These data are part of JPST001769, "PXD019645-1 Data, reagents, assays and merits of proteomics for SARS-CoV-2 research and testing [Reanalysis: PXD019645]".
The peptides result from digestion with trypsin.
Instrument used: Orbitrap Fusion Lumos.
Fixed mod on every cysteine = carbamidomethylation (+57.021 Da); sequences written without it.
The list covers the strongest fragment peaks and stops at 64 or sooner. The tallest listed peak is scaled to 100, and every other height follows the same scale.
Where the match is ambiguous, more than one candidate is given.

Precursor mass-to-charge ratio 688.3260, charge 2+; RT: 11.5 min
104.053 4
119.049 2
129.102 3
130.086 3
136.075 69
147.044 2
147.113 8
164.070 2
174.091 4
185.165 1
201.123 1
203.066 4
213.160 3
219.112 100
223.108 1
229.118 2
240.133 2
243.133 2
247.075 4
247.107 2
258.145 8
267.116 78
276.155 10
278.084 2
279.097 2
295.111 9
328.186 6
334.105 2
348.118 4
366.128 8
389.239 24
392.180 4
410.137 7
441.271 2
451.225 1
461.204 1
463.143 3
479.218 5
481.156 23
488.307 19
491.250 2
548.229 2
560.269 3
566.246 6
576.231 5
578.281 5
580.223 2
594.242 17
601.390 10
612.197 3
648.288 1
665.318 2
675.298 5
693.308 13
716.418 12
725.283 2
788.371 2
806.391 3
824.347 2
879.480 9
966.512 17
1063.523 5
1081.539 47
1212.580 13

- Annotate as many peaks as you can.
    147.11 y1
  276.16 y2
  389.24 y3
  488.31 y4
  601.39 y5
  716.42 y6
  879.48 y7
  966.51 y8
  1081.54 y9
  1212.58 y10
  295.11 b2
  410.14 b3
  129.10 y1-H2O
  130.09 y1-NH3
  258.15 y2-H2O
  1063.52 y9-H2O
  267.12 a2
  185.17 internal IV-CO
  201.12 internal DI-CO
  203.07 internal DS
  213.16 internal IV
  229.12 internal DI
  243.13 internal LE
  247.08 internal MD
  279.10 internal YD
  328.19 internal DIV
  334.11 internal MDS
  348.12 internal DSY-H2O
  366.13 internal DSY
  392.18 internal YDI
  441.27 internal DIVL
  481.16 internal DSYD
  491.25 internal YDIV
  104.05 immonium M
  136.08 immonium Y

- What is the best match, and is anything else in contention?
  YMDSYDIVLEK
Confidence in the match: high

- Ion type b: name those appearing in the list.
  b2 and b3.

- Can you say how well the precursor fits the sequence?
  The error is -0.2 ppm relative to the theoretical m/z of 688.3261.

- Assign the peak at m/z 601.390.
  What appears at m/z 601.390 is y5, namely the last 5 residues (IVLEK), charge 1+.

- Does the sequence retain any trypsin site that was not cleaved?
  Zero.